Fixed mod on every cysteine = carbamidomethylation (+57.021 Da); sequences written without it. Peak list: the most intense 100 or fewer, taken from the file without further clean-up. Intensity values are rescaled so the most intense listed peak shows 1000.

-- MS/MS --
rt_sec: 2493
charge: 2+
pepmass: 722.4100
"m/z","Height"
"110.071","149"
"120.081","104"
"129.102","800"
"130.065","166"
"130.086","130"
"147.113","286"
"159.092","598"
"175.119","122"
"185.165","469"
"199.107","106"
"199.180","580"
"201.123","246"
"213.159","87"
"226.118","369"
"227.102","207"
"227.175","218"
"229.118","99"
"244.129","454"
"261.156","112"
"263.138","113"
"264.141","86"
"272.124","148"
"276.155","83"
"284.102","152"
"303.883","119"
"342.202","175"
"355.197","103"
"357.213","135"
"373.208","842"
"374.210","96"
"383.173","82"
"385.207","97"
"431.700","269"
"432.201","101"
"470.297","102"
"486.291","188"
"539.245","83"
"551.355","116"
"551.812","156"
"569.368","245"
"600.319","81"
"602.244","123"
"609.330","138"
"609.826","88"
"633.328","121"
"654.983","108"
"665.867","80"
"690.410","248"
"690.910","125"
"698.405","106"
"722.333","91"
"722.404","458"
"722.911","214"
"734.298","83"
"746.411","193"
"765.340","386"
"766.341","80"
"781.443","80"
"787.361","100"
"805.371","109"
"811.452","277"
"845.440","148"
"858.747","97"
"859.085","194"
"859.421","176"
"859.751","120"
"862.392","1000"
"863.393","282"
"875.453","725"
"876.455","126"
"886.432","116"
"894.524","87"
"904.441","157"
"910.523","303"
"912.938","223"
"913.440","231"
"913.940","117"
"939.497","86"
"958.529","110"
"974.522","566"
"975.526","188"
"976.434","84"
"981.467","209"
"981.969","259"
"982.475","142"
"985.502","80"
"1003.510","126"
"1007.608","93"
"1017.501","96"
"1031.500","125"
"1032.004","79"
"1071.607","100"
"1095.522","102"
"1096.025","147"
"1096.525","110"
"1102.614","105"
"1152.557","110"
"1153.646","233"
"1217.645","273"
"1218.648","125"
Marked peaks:
  147.113 y1 +K
  276.155 y2 +E
  373.208 y3 +P
  486.291 y4 +L
  633.328 y5 +M[+15.9949]
  746.411 y6 +L
  875.453 y7 +E
  974.522 y8 +V
  1102.614 y9 +K
  551.812 y9++
  1217.645 y10 +D
  609.330 y10++
  665.867 y11++ +L
  227.175 b2 +LL
  342.202 b3 +D
  470.297 b4 +K
  569.368 b5 +V
  698.405 b6 +E
  958.529 b8 +LM[+15.9949]
  1071.607 b9 +L
  129.102 y1-H2O
  130.086 y1-NH3
  355.197 y3-H2O
  811.452 y7-CH4SO
  910.523 y8-CH4SO
  1153.646 y10-CH4SO
  600.319 y10-H2O++
  551.355 b5-H2O
  894.524 b8-CH4SO
  1007.608 b9-CH4SO
  199.180 a2
  690.410 prec-CH4SO++
  722.404 prec++
  357.213 int LDK
  374.210 int LM[+15.9949]L
  690.910 prec-CH4SO++ 13C
  722.911 prec++ 13C
  876.455 y7 13C
  975.526 y8 13C
  1218.648 y10 13C
Best match: LLDKVELM[+15.9949]LPEK
P(correct): 0.99
Modified residues: oxidation on M8
Chemical formula: C65H114N14O20S
Theoretical neutral mass: 1442.8055 Da
Precursor mass error: -0.0 ppm
Matched intensity: 47%
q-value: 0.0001
Protein: Mitochondrial pyruvate carrier 2 (MPC2, O95563)
Location: 16-27
Neutral mass: 1442.805 Da
Order not fixed by the main ion series: none

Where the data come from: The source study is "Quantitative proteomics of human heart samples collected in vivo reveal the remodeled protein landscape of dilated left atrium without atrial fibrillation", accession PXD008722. Sample organism: Homo sapiens. Recorded for this sample: material: right atrium biopsy; clinical group: mitral valve regurgitation; fraction: 10. Enzymatic digestion was performed using trypsin. Acquisition: HCD on Q Exactive.